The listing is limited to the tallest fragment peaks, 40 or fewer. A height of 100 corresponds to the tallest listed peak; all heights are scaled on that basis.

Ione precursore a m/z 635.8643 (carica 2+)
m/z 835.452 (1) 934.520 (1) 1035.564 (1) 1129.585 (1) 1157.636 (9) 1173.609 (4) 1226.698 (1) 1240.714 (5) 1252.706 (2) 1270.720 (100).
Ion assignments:
b7-NH3	835.45
b8-NH3	934.52
b9-NH3	1035.56
parent	1270.72
Peptide call: SPRVQRQVTSL
Assignment confidence: 0.60
Next best: something unlisted (prob. 0.40)

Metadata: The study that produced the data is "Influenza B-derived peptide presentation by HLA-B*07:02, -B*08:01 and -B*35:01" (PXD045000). Species: Homo sapiens. These peptides were analyzed without prior protease digestion. Acquisition instrument: Q Exactive.